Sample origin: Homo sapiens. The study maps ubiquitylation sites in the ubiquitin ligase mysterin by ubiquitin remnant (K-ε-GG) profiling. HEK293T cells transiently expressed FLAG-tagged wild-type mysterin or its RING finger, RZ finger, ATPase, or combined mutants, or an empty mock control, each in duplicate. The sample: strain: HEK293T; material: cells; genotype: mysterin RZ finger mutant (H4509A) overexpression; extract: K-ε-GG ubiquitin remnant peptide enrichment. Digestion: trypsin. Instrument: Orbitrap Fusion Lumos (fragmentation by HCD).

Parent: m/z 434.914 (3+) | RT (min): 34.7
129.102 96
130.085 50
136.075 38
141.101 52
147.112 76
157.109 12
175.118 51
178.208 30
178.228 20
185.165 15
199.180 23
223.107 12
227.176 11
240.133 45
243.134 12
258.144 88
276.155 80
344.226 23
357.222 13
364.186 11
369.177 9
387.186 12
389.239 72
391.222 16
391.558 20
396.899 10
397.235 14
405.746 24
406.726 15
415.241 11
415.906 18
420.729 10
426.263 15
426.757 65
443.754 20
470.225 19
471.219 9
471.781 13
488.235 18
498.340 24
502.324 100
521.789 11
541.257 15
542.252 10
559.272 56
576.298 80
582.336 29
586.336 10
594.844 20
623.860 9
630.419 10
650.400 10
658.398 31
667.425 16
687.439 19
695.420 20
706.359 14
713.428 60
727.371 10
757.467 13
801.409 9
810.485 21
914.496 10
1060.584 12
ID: KEETAK[GG]LIEK - very high
Modifications: a diglycine remnant of ubiquitin on K6
Chemical formula: C56H99N15O20
Matched intensity: 43%
Bonds covered: 8 of 9
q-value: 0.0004
Observed mass: 1301.720 Da
Residues whose order the peaks leave open: K1-E2
Ion assignments:
147.11,y1
276.16,y2
389.24,y3
502.32,y4
258.14,b2
387.19,b3
488.24,b4
559.27,b5
801.41,b6
914.50,b7
129.10,y1-H2O
130.09,y1-NH3
240.13,b2-H2O
369.18,b3-H2O
470.23,b4-H2O
541.26,b5-H2O